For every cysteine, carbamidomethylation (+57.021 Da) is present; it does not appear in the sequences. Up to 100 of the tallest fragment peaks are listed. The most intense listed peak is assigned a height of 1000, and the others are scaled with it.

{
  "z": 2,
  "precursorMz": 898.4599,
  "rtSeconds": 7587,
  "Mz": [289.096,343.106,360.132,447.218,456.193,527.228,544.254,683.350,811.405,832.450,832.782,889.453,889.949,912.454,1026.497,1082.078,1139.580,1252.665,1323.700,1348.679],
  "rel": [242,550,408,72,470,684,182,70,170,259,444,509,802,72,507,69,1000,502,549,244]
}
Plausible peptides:
  QCALAILNTGAHVDNAK: very strong, 99%
Calculated mass: 1794.9047 Da; Share of listed intensity explained: 87%; Backbone bonds with an ion: 10 of 16; Protein match: AMP nucleosidase (PP_3662, Q88GQ6); Residues: 42-58; Species: Pseudomonas putida; Observed mass: 1794.905 Da
Assigned peaks: 447.218 -> y4, 683.350 -> y6, 811.405 -> y8, 912.454 -> y9, 1026.497 -> y10, 1139.580 -> y11, 1252.665 -> y12, 1323.700 -> y13, 289.096 -> b2, 360.132 -> b3, 544.254 -> b5, 343.106 -> b3-NH3, 456.193 -> b4-NH3, 527.228 -> b5-NH3, 889.453 -> prec-H2O++, 889.949 -> prec-NH3++

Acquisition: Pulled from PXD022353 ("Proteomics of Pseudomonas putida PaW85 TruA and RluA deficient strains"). The specimen is from Pseudomonas putida KT2440. Experimental condition: strain: PaW85 (KT2440 isogenic); material: whole cells; genotype: rluA deletion; medium: M9 glucose + casamino acids; time: mid-log phase. Protease used: trypsin. Which instrument? LTQ Orbitrap XL.